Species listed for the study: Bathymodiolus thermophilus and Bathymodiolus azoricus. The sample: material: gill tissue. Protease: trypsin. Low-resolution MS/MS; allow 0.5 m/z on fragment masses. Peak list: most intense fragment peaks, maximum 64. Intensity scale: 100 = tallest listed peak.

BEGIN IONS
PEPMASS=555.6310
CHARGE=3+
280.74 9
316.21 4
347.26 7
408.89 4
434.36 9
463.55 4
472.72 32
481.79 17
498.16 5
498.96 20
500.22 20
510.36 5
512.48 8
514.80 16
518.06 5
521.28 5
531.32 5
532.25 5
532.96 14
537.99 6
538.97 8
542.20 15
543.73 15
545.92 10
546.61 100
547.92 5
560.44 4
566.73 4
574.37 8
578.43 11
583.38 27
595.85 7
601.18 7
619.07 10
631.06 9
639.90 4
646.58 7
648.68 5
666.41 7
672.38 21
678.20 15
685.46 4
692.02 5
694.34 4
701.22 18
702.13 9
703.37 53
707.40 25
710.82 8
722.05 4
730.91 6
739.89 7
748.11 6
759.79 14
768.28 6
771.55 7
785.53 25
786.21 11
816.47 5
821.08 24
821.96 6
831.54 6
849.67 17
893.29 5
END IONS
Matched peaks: b3 = 316.21, y8 2+ = 408.89, b9-H2O 2+ = 472.72, b9 2+ = 481.79, b5 = 500.22, y5 = 531.32, y10 2+ = 532.96, y11 2+ or b6-H2O = 583.38, b6 = 601.18, y12 2+ = 639.90, y7-H2O = 685.46, y7 = 703.37, y14 2+ = 739.89, b15 2+ = 759.79, y8 = 816.47
Ranked matches: {"ADEAITFTLGDGTILK": "99%"}
Modifications: none
Molecular formula: C74H121N17O26
Calculated mass: 1663.8669 Da
Explained intensity: 28%
Bond coverage: 9 of 15
Measured neutral mass: 1663.871 Da